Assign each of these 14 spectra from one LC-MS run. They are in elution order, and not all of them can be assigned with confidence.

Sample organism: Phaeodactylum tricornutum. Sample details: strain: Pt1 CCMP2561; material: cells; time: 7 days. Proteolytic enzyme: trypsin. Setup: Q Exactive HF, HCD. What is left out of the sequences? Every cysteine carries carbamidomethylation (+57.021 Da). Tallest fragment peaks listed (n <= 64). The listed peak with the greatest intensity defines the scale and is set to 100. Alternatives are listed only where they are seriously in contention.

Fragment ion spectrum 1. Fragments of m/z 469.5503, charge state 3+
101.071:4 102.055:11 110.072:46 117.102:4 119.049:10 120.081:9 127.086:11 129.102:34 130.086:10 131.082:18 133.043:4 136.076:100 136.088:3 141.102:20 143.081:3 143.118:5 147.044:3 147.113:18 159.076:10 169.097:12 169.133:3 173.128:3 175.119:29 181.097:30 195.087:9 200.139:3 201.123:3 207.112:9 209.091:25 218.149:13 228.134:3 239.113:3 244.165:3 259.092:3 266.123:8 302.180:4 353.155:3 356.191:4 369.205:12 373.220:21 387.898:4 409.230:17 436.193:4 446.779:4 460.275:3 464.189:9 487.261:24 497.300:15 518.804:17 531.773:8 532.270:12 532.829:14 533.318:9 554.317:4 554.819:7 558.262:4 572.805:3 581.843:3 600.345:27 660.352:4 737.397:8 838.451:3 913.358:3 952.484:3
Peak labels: y1 = 147.113 | y2 = 218.149 | y4 = 460.275 | y6 = 660.352 | y10++ = 558.262 | y1-H2O = 129.102 | y1-NH3 = 130.086 | y2-H2O = 200.139 | y2-NH3 = 201.123 | a2 = 207.112 | int. AGH = 266.123 | int. AGHS = 353.155 | imm(E) = 102.055 | imm(H) = 110.072 | imm(C(cam)) = 133.043 | imm(Y) = 136.076
Interpretation: YAGHSACAEELAK [strong]
Mass error: -0.4 ppm | Residues whose order the peaks leave open: Y1-G3, H4-C7, A8-E9, E10-L11

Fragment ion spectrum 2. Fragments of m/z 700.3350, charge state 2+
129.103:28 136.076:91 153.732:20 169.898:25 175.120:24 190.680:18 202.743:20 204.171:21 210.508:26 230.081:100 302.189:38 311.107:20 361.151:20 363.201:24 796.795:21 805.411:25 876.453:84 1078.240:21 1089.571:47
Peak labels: y1 = 175.120 | y3 = 363.201 | y7 = 805.411 | y8 = 876.453 | y10 = 1089.571 | b2 = 311.107 | b3-CH4SO = 361.151 | imm(Y) = 136.076
Interpretation: YM(ox)NVATNQVSTR [strong]
Mass error: -0.5 ppm | Residues whose order the peaks leave open: Y1-M2, N3-V4, T6-V9, S10-T11

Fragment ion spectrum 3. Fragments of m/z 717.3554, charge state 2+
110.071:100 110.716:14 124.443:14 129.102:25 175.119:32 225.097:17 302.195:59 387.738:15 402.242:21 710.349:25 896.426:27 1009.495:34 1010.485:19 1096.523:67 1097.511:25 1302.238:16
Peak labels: y1 = 175.119 | y6 = 710.349 | y8 = 896.426 | y9 = 1009.495 | y10 = 1096.523 | int. HS = 225.097 | imm(H) = 110.071
Interpretation: VTHSIADSEYGVR [strong]
Mass error: +1.1 ppm | Residues whose order the peaks leave open: V1-H3, A6-D7, S8-V12

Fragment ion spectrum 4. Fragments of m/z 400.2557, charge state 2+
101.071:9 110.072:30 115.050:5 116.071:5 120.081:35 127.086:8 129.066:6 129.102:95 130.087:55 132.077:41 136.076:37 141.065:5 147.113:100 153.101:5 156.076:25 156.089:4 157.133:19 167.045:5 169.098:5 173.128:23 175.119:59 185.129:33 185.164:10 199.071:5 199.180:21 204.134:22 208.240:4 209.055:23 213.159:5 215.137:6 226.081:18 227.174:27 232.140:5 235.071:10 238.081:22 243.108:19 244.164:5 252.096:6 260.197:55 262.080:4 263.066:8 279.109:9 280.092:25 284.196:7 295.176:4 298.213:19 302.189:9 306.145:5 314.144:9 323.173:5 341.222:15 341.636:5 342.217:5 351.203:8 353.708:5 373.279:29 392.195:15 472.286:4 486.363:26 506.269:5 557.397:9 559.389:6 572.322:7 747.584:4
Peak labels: y1 = 147.113 | y2 = 260.197 | y3 = 373.279 | y4 = 486.363 | y5 = 557.397 | b2 = 243.108 | b3 = 314.144 | y1-H2O = 129.102 | y1-NH3 = 130.087 | b2-NH3 = 226.081 | int. ALL = 298.213 | imm(Q) = 101.071
Interpretation: NQALLIK [very strong]
Mass error: +0.6 ppm | Residues whose order the peaks leave open: N1-Q2

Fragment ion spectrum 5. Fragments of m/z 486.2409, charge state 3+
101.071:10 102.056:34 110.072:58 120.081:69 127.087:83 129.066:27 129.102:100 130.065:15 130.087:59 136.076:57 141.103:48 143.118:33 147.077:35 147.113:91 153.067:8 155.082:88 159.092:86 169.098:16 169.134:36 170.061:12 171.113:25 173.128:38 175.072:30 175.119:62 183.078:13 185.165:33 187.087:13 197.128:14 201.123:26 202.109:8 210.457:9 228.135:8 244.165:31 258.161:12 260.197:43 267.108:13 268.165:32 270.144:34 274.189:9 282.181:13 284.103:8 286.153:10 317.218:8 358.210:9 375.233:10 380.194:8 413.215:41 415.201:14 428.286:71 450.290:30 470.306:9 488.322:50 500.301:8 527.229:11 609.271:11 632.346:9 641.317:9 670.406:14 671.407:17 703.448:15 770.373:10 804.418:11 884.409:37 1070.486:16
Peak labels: y1 = 147.113 | y3 = 413.215 | y5 = 641.317 | y6 = 770.373 | y7 = 884.409 | y8 = 1070.486 | b2 = 175.072 | y1-H2O = 129.102 | y1-NH3 = 130.087 | y8-NH3++ = 527.229 | b3-H2O = 270.144 | a2 = 147.077 | int. LHE = 380.194 | imm(E) = 102.056 | imm(H) = 110.072 | imm(W) = 159.092
Interpretation: SSIVWNEDLHEK [very strong]
Mass error: +1.0 ppm | Residues whose order the peaks leave open: I3-V4, D8-L9, H10-E11

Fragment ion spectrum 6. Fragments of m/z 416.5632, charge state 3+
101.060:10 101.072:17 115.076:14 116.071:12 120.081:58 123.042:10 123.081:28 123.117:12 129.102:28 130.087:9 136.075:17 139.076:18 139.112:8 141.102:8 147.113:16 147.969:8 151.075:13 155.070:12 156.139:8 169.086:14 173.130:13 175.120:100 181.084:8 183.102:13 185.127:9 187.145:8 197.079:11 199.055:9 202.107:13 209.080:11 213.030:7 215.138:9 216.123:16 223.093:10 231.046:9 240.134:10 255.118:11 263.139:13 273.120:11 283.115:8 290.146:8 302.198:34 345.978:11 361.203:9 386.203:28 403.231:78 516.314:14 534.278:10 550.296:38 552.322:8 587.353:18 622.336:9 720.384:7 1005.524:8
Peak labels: y1 = 175.120 | y2 = 290.146 | y3 = 403.231 | y4 = 516.314 | y5 = 587.353 | b3 = 386.203 | y2-NH3 = 273.120 | b2-NH3 = 240.134 | b2-H2O++ = 120.081 | imm(Q) = 101.072
Interpretation: KQEFQAILDR [very strong]
Mass error: +0.6 ppm | Residues whose order the peaks leave open: K1-E3, F4-Q5

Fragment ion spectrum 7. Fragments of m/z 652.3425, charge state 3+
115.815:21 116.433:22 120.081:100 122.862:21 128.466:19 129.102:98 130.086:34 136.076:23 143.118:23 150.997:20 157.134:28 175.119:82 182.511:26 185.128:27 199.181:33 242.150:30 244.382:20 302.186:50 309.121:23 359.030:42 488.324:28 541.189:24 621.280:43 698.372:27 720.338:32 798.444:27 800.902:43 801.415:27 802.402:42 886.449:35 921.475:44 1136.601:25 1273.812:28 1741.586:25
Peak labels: y1 = 175.119 | y5 = 621.280 | y6 = 720.338 | y15++ = 800.902 | y18++ = 921.475 | b2 = 185.128 | b3 = 242.150 | b12 = 1136.601 | y7-H2O = 801.415 | y7-NH3 = 802.402 | a2 = 157.134
Interpretation: IAGIAARPDAAEVVTCQGR [strong]
Mass error: +0.1 ppm | Residues whose order the peaks leave open: A5-E12, T15-G18

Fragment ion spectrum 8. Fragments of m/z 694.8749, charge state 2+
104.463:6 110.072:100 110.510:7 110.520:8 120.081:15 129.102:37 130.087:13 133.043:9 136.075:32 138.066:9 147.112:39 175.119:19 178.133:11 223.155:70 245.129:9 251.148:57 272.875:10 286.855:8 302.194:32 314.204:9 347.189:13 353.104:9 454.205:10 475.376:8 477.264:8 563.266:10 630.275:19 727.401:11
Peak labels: y1 = 147.112 | y3 = 347.189 | y5 = 563.266 | b2 = 251.148 | b6 = 727.401 | y1-H2O = 129.102 | y1-NH3 = 130.087 | a2 = 223.155 | int. TLV = 314.204 | int. YTLV = 477.264 | imm(H) = 110.072 | imm(Y) = 136.075
Interpretation: HLYTLVVTDAEK [strong]
Mass error: +0.4 ppm | Residues whose order the peaks leave open: H1-L2, Y3-V6, T8-D9, A10-E11

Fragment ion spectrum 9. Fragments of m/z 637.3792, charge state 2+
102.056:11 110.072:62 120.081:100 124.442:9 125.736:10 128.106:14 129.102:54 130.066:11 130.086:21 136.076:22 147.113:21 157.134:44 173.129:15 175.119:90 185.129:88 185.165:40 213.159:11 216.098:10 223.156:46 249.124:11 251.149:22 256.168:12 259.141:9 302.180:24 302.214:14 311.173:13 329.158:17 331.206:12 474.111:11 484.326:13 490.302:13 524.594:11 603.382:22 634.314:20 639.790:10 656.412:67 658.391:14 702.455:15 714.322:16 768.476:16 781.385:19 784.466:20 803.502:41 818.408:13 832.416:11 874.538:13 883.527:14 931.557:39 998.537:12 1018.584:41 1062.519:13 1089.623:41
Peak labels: y1 = 175.119 | y4 = 490.302 | y5 = 603.382 | y6 = 702.455 | y7 = 803.502 | y8 = 874.538 | y9 = 931.557 | y10 = 1018.584 | y11 = 1089.623 | b2 = 185.129 | b3 = 256.168 | b9 = 784.466 | y2-NH3 = 259.141 | a2 = 157.134 | int. ASG = 216.098
Interpretation: LAASGATVILTTR [very strong]
Mass error: +2.9 ppm | Residues whose order the peaks leave open: L1-A2, L10-T12

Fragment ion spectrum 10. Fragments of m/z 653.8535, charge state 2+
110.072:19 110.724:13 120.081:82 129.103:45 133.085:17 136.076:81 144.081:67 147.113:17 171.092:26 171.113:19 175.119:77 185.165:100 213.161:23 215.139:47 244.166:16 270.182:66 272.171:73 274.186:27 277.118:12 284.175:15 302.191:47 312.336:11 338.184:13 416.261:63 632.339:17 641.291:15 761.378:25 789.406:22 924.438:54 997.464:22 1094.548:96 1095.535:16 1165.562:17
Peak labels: y1 = 175.119 | y4 = 416.261 | y6 = 632.339 | y7 = 761.378 | y8 = 924.438 | y10 = 1094.548 | b2 = 213.161 | b3 = 270.182 | a2 = 185.165 | int. LG = 171.113 | imm(Y) = 136.076
Interpretation: VLGLYETDAGLR [very strong]
Mass error: -0.3 ppm | Residues whose order the peaks leave open: V1-L2, T7-D8, A9-L11

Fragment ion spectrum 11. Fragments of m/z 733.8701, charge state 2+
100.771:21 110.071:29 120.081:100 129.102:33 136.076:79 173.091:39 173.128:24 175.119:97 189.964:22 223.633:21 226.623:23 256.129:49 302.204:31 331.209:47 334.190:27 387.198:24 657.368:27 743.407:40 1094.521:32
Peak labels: y1 = 175.119 | y3 = 331.209 | y7 = 743.407 | y10 = 1094.521 | b2 = 173.091 | b3-H2O = 256.129 | imm(F) = 120.081
Interpretation: TATVGFM(ox)SPLDGVR [strong]
Mass error: +1.5 ppm | Residues whose order the peaks leave open: T1-A2, T3-V4, G5-M7, S8-D11, G12-V13

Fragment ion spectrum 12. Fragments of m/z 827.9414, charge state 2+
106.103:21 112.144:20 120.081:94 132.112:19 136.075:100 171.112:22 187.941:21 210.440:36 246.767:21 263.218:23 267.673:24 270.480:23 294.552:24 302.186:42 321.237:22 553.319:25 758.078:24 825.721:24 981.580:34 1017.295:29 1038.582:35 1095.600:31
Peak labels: y9 = 981.580 | y10 = 1038.582 | y11 = 1095.600 | b2 = 171.112
Interpretation: GLASGSSGGPPEVSALLR [weak]

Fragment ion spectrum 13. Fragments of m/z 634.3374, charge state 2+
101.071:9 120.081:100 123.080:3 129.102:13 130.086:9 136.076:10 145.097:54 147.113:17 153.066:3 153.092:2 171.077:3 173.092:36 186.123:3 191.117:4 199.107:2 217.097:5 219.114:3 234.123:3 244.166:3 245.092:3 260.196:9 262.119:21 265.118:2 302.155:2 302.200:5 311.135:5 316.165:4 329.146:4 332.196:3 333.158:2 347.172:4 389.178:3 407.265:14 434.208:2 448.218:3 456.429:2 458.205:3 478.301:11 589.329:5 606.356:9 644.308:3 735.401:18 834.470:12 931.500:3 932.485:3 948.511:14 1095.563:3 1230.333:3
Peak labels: y1 = 147.113 | y2 = 260.196 | y3 = 407.265 | y4 = 478.301 | y5 = 606.356 | y6 = 735.401 | y7 = 834.470 | y8 = 948.511 | y9 = 1095.563 | b2 = 173.092 | b4 = 434.208 | y1-H2O = 129.102 | y1-NH3 = 130.086 | y5-NH3 = 589.329 | y8-NH3 = 931.500 | b3-H2O = 302.155 | b6-H2O = 644.308 | a2 = 145.097 | int. AF-CO = 191.117 | int. AF = 219.114 | int. FN-CO = 234.123 | int. FN = 262.119 | int. EQA-H2O = 311.135 | int. EQA = 329.146 | int. AFL = 332.196 | int. QAF = 347.172 | imm(Q) = 101.071 | imm(F) = 120.081
Interpretation: TAFNVEQAFLK [very strong]
Mass error: -0.5 ppm | Residues whose order the peaks leave open: T1-A2

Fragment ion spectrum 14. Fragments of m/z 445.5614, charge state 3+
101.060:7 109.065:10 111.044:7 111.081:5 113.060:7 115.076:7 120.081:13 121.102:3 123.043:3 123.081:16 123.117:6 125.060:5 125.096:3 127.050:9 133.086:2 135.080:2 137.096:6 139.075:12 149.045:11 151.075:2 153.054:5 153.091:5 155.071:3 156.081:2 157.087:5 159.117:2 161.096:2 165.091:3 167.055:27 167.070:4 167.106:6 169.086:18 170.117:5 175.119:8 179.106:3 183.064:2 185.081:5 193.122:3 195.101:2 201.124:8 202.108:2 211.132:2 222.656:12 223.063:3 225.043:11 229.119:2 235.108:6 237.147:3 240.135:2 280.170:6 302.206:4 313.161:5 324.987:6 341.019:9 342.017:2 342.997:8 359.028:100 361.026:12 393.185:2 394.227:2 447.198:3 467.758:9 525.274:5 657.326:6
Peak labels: y1 = 175.119 | y3++ = 222.656 | y4++ = 280.170 | y6++ = 394.227 | y7++ = 467.758 | y8++ = 525.274 | y5-NH3 = 657.326 | imm(F) = 120.081
Interpretation: GDLDFLDDLRR [strong]
Mass error: -0.2 ppm | Residues whose order the peaks leave open: G1-L3, L6-D7, L9-R10